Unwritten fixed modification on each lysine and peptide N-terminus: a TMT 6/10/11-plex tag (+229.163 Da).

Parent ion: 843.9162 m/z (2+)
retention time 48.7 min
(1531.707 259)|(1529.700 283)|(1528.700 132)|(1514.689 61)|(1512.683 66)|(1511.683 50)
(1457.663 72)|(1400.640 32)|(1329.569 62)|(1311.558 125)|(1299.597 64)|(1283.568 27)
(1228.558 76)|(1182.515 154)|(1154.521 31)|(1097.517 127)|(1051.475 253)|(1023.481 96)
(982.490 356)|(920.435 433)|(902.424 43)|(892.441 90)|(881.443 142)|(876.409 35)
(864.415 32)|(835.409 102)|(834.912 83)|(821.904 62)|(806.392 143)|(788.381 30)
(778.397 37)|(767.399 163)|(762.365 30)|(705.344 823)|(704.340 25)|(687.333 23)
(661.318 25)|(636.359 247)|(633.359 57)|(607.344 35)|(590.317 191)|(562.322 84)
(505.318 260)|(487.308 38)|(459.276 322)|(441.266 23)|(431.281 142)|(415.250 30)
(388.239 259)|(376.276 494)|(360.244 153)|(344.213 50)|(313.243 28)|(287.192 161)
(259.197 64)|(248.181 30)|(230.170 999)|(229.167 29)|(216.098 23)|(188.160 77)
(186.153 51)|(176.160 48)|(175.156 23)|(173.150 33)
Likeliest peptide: GTAMDTNMMEK, confident, 99%
Mods: only the fixed ones
Formula: C63[13C]8H121N15[15N]2O23S3
Calculated mass: 1685.8192 Da
Mass error: -0.8 ppm
Cleavages seen: 10 of 10
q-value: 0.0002
Protein match: Eukaryotic translation initiation factor 3 subunit G-1 (eIF3g1, Q9W4X7)
Organism: Drosophila melanogaster
Neutral mass: 1685.818 Da
Identified fragments:
216.098 internal-TN
230.170 cleaved tag
259.197 a1
287.192 b1
360.244 a2
376.276 y1
388.239 b2
431.281 a3
441.266 b3-H2O
459.276 b3
487.308 y2-H2O
505.318 y2
562.322 a4
590.317 b4
636.359 y3
687.333 b5-H2O
705.344 b5
767.399 y4
778.397 a6
788.381 b6-H2O
806.392 b6
834.912 prec-H2O++
835.409 prec-NH3++
864.415 y5-NH3
881.443 y5
892.441 a7
902.424 b7-H2O
920.435 b7
982.490 y6
1023.481 a8
1051.475 b8
1097.517 y7
1154.521 a9
1182.515 b9
1228.558 y8
1283.568 a10
1299.597 y9
1311.558 b10
1400.640 y10

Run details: The origin of the sample is Drosophila melanogaster. Sample details: run type: fraction series; strain: w1118; material: thorax (skeletal muscle), male; mixed conditions: age 1 week and 8 weeks; fraction: 13. Digest: trypsin. Fragmentation: HCD; instrument: Orbitrap Fusion.